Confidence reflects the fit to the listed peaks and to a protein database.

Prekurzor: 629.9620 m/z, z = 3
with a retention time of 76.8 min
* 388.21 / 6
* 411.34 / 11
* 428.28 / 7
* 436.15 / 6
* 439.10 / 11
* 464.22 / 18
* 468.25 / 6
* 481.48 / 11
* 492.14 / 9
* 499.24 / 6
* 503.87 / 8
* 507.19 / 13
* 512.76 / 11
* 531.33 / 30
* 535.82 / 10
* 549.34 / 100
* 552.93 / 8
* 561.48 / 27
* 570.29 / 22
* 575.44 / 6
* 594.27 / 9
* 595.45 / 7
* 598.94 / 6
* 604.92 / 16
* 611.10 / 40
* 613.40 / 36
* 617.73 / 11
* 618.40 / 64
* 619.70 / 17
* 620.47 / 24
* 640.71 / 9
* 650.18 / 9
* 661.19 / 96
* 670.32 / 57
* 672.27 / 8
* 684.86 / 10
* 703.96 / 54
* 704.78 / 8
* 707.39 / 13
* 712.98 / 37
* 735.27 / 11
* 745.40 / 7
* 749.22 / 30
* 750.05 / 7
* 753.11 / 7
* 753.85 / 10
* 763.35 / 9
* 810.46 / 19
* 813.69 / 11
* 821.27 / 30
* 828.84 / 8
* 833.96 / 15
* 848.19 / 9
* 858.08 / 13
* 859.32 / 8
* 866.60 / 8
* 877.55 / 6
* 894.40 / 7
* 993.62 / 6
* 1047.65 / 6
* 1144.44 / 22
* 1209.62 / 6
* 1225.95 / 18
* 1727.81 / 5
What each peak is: y4 (492.14), y5 +G (549.34), y8 +NTI (877.55), y8(2+) (439.10), y9(2+) +F (512.76), y10(2+) +D (570.29), y11(2+) +V (619.70), y13(2+) +GE (712.98), b4 (464.22), b6 +GE (650.18), b7 +V (749.22), b12(2+) (670.32), b15(2+) +GET (813.69), y5-H2O (531.33), y7-H2O (745.40), y9-H2O(2+) (503.87), y10-H2O(2+) (561.48), y13-H2O(2+) (703.96), y15-H2O(2+) (810.46), b11-NH3 (1209.62), b11-H2O(2+) (604.92), b12-H2O(2+) (661.19), a4 (436.15), y7 or b14(2+) (763.35), b7 13C (750.05)
Likeliest peptide: YSNVGEVDFNTIGETSR
Probability: 99%
Modifications: none | Elemental formula: C80H122N22O31 | Precursor mass error: -0.2 ppm | Intensity explained: 55% | Backbone bonds with an ion: 8 of 16 | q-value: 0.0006 | Taxon: Nephila pilipes | Measured neutral mass: 1886.864 Da | Stretches of unproven order: Y1-V4, G5-E6, N10-I12, E14-T15, S16-R17

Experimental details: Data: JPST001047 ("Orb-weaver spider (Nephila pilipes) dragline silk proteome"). Taxonomy: Nephila pilipes. Protease for the digest: trypsin. Acquisition was done on LTQ Orbitrap. Fragment tolerance: 0.5 m/z.